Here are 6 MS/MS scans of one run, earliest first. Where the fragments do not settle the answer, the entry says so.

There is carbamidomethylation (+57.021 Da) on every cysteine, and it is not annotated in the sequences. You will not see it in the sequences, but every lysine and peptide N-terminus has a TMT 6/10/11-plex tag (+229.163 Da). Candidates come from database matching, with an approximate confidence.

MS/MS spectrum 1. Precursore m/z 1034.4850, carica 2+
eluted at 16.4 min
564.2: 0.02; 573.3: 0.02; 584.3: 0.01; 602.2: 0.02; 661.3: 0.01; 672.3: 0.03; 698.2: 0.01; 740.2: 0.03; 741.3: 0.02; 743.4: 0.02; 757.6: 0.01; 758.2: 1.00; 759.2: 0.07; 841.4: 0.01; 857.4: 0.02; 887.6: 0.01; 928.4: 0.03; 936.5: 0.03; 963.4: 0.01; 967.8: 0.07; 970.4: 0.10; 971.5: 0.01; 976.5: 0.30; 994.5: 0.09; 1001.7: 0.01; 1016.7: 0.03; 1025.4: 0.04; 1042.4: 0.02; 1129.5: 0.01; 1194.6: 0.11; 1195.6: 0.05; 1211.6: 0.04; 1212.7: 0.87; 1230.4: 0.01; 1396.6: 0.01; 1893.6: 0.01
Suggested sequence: SQGAVANANST[+79.9663]PPPYER - very likely, 95%
Peak identities:
- y4, 564.2
- b4, 573.3
- y5, 661.3
- b5, 672.3
- y6-H2O, 740.2
- b6, 743.4
- y6, 758.2
- y6 isotope, 759.2
- y7-H3PO4, 841.4
- b7, 857.4
- b10, 1129.5
- y10-NH3, 1194.6
- y10-NH3 isotope, 1195.6
- y10, 1211.6
- b11-H3PO4, 1212.7

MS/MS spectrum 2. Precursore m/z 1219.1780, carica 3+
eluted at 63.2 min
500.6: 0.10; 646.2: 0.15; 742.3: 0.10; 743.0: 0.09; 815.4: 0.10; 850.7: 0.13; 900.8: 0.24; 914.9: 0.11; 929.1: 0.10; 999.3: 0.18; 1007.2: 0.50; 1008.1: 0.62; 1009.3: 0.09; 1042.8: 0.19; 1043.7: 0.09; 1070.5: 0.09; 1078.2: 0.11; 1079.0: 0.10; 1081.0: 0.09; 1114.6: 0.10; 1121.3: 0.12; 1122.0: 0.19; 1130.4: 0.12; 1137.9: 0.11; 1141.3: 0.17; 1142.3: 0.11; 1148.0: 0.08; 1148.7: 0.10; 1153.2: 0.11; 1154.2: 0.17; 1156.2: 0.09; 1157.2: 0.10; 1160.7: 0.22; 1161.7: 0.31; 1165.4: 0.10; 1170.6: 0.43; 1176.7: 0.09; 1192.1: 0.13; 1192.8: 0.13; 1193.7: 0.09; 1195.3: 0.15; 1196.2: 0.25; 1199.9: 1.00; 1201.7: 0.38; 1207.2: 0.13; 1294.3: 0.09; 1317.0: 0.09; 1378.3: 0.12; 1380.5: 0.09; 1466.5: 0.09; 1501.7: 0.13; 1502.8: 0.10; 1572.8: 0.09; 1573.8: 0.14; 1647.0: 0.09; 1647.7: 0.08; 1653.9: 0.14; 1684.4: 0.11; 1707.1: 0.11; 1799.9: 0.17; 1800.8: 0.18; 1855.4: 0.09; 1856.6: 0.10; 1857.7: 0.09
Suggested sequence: TDEAPQGAAASSSVAGAVGMTTSGESESDDS[+79.9663]EMGR as its M+1 isotope - long shot, 30% or TDEAPQGAAASSSVAGAVGMTTSGESES[+79.9663]DDSEMGR as its M+1 isotope - long shot, 30% or TDEAPQGAAASSSVAGAVGMTTSGES[+79.9663]ESDDSEMGR as its M+1 isotope - long shot, 20%
Positional isomers that this scan does not fully resolve.
Peak identities, assuming the first:
- b4, 646.2
- b17^2 or y16-H3PO4^2, 850.7
- b18^2, 900.8
- b19^2 or y18-H3PO4^2, 929.1
- b8, 999.3
- y9-H3PO4, 1007.2
- b9, 1070.5
- b10, 1141.3
- b10 isotope, 1142.3
- y23^2, 1170.6
- y10, 1192.1
- y12, 1378.3
- b14, 1501.7
- b14 isotope, 1502.8
- b15, 1572.8
- b32^2, 1647.0
- b18, 1799.9
- b18 isotope, 1800.8
- y17, 1855.4
- y17 isotope, 1856.6

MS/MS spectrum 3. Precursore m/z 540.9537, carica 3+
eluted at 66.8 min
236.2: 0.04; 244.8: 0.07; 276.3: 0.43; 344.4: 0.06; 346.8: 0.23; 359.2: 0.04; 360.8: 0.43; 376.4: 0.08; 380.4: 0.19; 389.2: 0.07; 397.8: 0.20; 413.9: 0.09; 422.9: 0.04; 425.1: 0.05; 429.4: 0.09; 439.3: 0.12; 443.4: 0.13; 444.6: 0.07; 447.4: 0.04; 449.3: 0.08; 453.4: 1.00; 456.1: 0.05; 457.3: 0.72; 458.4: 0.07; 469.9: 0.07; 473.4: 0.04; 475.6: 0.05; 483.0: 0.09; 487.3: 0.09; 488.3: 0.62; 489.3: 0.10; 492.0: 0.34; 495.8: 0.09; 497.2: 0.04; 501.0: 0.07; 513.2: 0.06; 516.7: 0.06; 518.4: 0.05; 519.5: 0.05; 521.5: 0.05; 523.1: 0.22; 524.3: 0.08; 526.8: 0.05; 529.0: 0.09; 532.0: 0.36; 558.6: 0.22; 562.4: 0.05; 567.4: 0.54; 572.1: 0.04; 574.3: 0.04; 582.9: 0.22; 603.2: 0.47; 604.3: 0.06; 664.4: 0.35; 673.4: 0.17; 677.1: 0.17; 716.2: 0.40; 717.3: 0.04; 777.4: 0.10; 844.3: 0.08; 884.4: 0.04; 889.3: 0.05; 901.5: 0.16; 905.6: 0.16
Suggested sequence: NIPS[-18.0106]PGQLDPDTR - very likely, 85%
Peak identities:
- y2, 276.3
- b1, 344.4
- b5^2, 360.8
- b6-H2O^2, 380.4
- b6^2, 389.2
- y7-H2O^2, 413.9
- y7^2, 422.9
- a2, 429.4
- b2-H2O, 439.3
- b7^2, 453.4
- b2, 457.3
- b2 isotope, 458.4
- y4, 488.3
- y4 isotope, 489.3
- b9-H2O^2, 558.6
- b9^2, 567.4
- y11^2, 582.9
- y5, 603.2
- y5 isotope, 604.3
- b11-H2O^2, 664.4
- b11^2, 673.4
- y6, 716.2
- y6 isotope, 717.3
- b6, 777.4
- y7, 844.3
- y8, 901.5
- b7, 905.6

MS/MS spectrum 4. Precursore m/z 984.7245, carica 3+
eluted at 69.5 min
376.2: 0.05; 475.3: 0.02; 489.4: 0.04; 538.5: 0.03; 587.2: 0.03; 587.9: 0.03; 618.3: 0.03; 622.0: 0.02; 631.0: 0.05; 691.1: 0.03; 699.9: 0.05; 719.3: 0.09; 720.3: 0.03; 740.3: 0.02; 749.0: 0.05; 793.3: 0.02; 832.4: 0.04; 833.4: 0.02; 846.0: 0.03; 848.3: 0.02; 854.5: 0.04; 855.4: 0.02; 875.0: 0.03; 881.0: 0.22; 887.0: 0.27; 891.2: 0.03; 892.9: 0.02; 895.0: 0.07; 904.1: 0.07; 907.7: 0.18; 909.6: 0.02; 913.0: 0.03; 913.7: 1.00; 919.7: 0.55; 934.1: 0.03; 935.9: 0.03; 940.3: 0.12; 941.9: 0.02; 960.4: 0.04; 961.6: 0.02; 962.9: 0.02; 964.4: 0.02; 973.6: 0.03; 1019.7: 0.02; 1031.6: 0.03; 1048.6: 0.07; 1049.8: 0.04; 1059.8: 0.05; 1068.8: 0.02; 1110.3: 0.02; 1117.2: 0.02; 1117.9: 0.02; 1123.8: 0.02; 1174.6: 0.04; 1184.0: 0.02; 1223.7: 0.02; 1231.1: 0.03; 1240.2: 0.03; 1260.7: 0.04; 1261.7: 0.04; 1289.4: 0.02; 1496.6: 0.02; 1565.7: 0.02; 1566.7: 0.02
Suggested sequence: DTYS[+79.9663]DRS[+79.9663]GSS[+79.9663]S[+79.9663]PDSEITELK - long shot, 25% or DTYS[+79.9663]DRSGS[+79.9663]S[+79.9663]S[+79.9663]PDSEITELK - long shot, 15% or DT[+79.9663]YSDRS[+79.9663]GSS[+79.9663]S[+79.9663]PDSEITELK - long shot, 10% or DTYS[+79.9663]DRS[+79.9663]GS[+79.9663]SS[+79.9663]PDSEITELK - long shot, 10%
Positional isomers that this scan does not fully resolve.
Peak identities, assuming the first:
- y1, 376.2
- y2, 489.4
- b8-H3PO4^2, 587.2
- y3, 618.3
- y4, 719.3
- y4 isotope, 720.3
- y11-H3PO4^2, 749.0
- b5-H3PO4, 793.3
- y5, 832.4
- y5 isotope, 833.4
- b12-NH3^2, 887.0
- b5, 891.2
- y7, 1048.6
- b16-H3PO4^2, 1068.8
- y9, 1260.7
- y9 isotope, 1261.7
- y11-H3PO4, 1496.6

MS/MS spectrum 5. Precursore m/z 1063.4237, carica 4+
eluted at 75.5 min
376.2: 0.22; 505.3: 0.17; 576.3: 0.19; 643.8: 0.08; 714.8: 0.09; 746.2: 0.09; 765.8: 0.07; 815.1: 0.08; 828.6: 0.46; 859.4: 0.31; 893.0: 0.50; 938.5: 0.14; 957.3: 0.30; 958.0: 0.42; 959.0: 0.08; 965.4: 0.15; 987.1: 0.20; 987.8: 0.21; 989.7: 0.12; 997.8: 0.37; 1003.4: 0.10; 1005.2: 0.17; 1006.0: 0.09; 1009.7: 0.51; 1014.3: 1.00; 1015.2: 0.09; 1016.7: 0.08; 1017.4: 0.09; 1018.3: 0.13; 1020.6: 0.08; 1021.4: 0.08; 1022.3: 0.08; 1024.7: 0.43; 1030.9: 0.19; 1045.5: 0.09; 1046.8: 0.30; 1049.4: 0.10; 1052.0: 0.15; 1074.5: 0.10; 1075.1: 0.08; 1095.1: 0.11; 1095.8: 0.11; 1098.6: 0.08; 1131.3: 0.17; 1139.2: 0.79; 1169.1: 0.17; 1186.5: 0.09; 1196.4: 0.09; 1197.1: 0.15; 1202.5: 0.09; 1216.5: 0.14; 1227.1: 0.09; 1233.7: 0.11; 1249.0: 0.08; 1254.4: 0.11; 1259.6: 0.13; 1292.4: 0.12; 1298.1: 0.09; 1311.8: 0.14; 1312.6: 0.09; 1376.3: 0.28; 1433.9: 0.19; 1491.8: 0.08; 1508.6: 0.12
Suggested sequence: MAGQEIPEEGREVEEFSEDDDEDDS[+79.9663]DDS[+79.9663]EAEK as its M+1 isotope - near certain, 99%
Peak identities:
- y1, 376.2
- y2, 505.3
- y3, 576.3
- y9-H3PO4^2, 643.8
- b11^2, 714.8
- b5, 746.2
- y11-H3PO4^2, 765.8
- y11^2, 815.1
- b13^2, 828.6
- b6, 859.4
- b14^2, 893.0
- b7-H2O or y14-H3PO4^2, 938.5
- b16^2, 1030.9
- y15^2, 1052.0
- b17^2, 1074.5
- y16^2, 1095.8
- y26^3, 1131.3
- b18^2, 1139.2
- y17^2 or y27^3, 1169.1
- a9, 1186.5
- b19^2 or b9-H2O, 1196.4
- y18^2, 1233.7
- y19-H3PO4^2, 1249.0
- y19^2, 1298.1
- b21^2, 1311.8
- b22^2, 1376.3
- b23^2, 1433.9

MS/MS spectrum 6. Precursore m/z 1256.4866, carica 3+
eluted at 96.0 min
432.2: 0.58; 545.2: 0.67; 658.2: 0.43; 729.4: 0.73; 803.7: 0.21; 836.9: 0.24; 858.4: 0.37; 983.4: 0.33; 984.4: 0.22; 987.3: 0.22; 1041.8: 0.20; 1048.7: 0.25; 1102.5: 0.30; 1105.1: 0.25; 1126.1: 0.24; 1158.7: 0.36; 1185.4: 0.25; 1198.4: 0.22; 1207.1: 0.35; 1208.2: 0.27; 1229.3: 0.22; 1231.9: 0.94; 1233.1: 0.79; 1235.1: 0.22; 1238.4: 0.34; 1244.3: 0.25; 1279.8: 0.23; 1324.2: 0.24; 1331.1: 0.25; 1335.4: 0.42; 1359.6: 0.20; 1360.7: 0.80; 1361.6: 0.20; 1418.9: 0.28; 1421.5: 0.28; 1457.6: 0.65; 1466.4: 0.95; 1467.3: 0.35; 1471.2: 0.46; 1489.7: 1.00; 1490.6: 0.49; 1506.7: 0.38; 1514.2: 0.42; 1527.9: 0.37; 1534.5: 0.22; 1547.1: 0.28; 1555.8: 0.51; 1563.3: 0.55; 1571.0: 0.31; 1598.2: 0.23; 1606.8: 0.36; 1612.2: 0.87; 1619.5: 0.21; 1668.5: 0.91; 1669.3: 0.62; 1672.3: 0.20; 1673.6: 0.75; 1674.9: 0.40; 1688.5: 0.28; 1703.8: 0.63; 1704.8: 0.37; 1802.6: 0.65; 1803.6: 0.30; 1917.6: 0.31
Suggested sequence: VEQES[+79.9663]S[+79.9663]S[+79.9663]DDNLEDFDVEEEDEEALIEQR - likely, 80%
Peak identities:
- y3, 432.2
- y4, 545.2
- y5, 658.2
- y6, 729.4
- y7, 858.4
- y16^2, 983.4
- y8, 987.3
- b15-H3PO4^2, 1041.8
- y9, 1102.5
- b7-H2O, 1198.4
- y11, 1360.7
- y11 isotope, 1361.6
- b22-H3PO4^2, 1471.2
- y12, 1489.7
- y12 isotope, 1490.6
- b23-H3PO4^2, 1506.7
- b23^2, 1555.8
- b24-H3PO4^2, 1563.3
- y26-H3PO4^2, 1606.8
- b24^2, 1612.2
- b25-H3PO4^2, 1619.5
- b25^2, 1668.5
- b11, 1673.6
- y14, 1703.8
- y14 isotope, 1704.8
- b12, 1802.6
- b12 isotope, 1803.6
- b13, 1917.6

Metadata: The sample analysed here came from Homo sapiens. The sample: strain: HEK293T; material: cells; extract: phosphopeptide enrichment (Fe-NTA); fraction: 3. The sample was digested using trypsin. Fragmentation by CID; spectra measured on Orbitrap Fusion Lumos. MS2 resolution: low (0.5 m/z tolerance).